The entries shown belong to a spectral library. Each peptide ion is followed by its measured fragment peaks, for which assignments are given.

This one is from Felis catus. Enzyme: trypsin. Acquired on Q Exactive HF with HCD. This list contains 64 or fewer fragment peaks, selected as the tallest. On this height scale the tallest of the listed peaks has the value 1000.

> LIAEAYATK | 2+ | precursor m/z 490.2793
• 70.066,304
• 72.082,314
• 84.045,69 <immonium E-H2O>
• 84.082,218 <immonium K-NH3>
• 86.097,1000 <immonium L/I>
• 87.056,20
• 101.071,54
• 102.055,42 <immonium E>
• 104.053,22
• 110.071,20
• 120.081,335
• 129.103,251 <y1-H2O>
• 130.086,111 <y1-NH3>
• 131.082,59
• 136.075,118 <immonium Y>
• 147.113,277 <y1>
• 153.103,46
• 155.081,21
• 159.076,46
• 159.091,24
• 169.098,26
• 169.134,45
• 170.060,51
• 173.092,58
• 175.119,27
• 187.107,90
• 199.180,338 <a2>
• 201.087,63
• 201.105,34
• 209.300,26
• 209.327,18
• 209.346,18
• 215.140,94
• 216.136,17
• 227.174,41 <b2>
• 230.115,21
• 242.151,49
• 243.135,26
• 244.132,21
• 244.166,84
• 248.162,66 <y2>
• 258.146,27
• 260.197,53
• 272.126,123 <internal AEA>
• 294.182,109
• 302.673,19
• 306.144,22 <internal AYA>
• 316.167,48
• 319.198,50 <y3>
• 343.197,98
• 344.163,51
• 346.177,53
• 363.201,45
• 373.193,71
• 391.199,212
• 419.194,23
• 440.288,21
• 472.257,18
• 473.239,20
• 482.264,19 <y4>
• 537.334,18
• 553.301,23 <y5>
• 682.339,18 <y6>
• 753.377,75 <y7>
Assignment confidence: 0.99

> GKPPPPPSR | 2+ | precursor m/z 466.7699
• 70.066,539 <immonium P>
• 75.175,18
• 76.648,19
• 84.081,83 <immonium K-NH3>
• 87.228,21
• 97.648,23
• 98.061,154
• 103.052,19
• 126.055,338
• 129.102,805
• 134.867,20
• 147.114,21
• 148.146,21
• 156.894,22
• 167.118,113 <internal PP-CO>
• 169.097,34 <b2-NH3>
• 175.119,30 <y1>
• 181.134,22
• 186.124,130 <b2>
• 195.113,208 <internal PP>
• 208.790,147
• 228.632,168 <y4++>
• 254.150,43
• 266.151,118 <b3-NH3>
• 277.159,546 <y5++>
• 283.176,32 <b3>
• 325.685,1000 <y6++>
• 359.198,20
• 374.212,645 <y7++>
• 447.266,23
• 456.259,191 <y4>
• 553.310,547 <y5>
• 593.189,23
• 650.362,429 <y6>
• 717.378,81
• 718.397,28
• 747.411,181 <y7>
Assignment confidence: 0.99

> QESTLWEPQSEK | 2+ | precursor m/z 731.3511
• 101.071,193 <a1>
• 102.055,124 <immonium E>
• 129.066,97
• 129.103,242 <y1-H2O>
• 130.087,169 <y1-NH3>
• 133.043,73
• 143.082,84
• 147.113,291 <y1>
• 153.066,111
• 159.078,53
• 159.092,95 <immonium W>
• 161.092,72
• 167.082,43
• 169.097,82
• 171.077,106
• 186.124,242
• 187.144,136 <internal TL-CO>
• 195.077,153
• 201.124,120
• 212.103,203
• 213.087,153
• 214.119,107
• 215.139,139 <internal TL>
• 217.082,46 <internal ES>
• 226.119,194 <internal PQ>
• 230.115,180 <a2>
• 240.098,217 <b2-H2O>
• 240.135,88
• 241.082,178 <b2-NH3>
• 258.109,254 <b2>
• 258.145,93 <y2-H2O>
• 276.156,78 <y2>
• 284.162,42
• 300.117,41
• 310.103,75
• 313.150,82 <internal PQS>
• 327.131,96 <b3-H2O>
• 337.152,76
• 345.141,42 <b3>
• 363.189,275 <y3>
• 381.212,42
• 393.140,218
• 410.170,70
• 411.151,363
• 424.182,80
• 428.176,76 <b4-H2O>
• 429.162,82 <b4-NH3>
• 442.192,146 <internal EPQS>
• 524.235,40
• 541.259,97 <b5-H2O>
• 570.287,45 <y5-H2O>
• 588.300,1000 <y5>
• 610.291,141
• 643.378,42
• 680.336,86
• 699.331,219 <y6-H2O>
• 717.342,164 <y6>
• 722.337,79 <precursor-H2O++>
• 856.379,106 <b7-H2O>
• 903.424,218 <y7>
• 944.498,113
• 961.512,125
• 1016.482,131
• 1204.572,92
Assignment confidence: 0.99